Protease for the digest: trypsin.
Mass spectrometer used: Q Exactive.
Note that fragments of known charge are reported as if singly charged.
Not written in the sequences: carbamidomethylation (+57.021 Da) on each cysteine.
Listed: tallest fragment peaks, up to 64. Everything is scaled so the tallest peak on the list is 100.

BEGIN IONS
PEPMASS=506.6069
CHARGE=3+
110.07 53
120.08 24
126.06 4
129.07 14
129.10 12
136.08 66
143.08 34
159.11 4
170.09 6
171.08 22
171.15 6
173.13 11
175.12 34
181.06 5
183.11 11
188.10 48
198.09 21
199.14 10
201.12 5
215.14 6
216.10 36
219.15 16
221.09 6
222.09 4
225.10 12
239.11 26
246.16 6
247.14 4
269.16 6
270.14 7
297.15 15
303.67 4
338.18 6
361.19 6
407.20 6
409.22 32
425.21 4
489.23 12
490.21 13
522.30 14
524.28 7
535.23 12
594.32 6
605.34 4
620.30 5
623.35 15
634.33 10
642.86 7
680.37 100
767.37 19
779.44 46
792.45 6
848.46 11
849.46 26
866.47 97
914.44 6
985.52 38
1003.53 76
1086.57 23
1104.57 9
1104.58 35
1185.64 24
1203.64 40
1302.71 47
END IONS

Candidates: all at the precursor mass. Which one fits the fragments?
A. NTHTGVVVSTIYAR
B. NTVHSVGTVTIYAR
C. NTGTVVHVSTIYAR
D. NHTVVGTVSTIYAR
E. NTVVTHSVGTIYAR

Best fit: E
Totals of matched b and y ions: 7 for A, 8 for B, 7 for C, 5 for D and 13 for E.

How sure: 0.99
Fragment assignments: 680.37 = y6 | 866.47 = y8 | 1003.53 = y9 | 136.08 = imm(Y) | 110.07 = imm(H) | 188.10 = a2 | 1302.71 = y12 | 779.44 = y7 | 1203.64 = y11 | 985.52 = y9-H2O | 216.10 = b2 | 1104.58 = y10 | 175.12 = y1 | 409.22 = y3 | 239.11 = int TH | 1185.64 = y11-H2O | 1086.57 = y10-H2O | 198.09 = b2-H2O | 623.35 = y5 | 297.15 = b3-H2O | 522.30 = y4 | 225.10 = int HS | 173.13 = int TV-CO | 183.11 = int TV-H2O | 848.46 = y8-H2O | 199.14 = int VV | 634.33 = b6-H2O | 361.19 = b7-H2O²⁺ | 215.14 = int TI | 338.18 = int VTH | 246.16 = y2 | 171.15 = int VV-CO | 201.12 = int TV | 425.21 = int VTHS | 605.34 = y5-H2O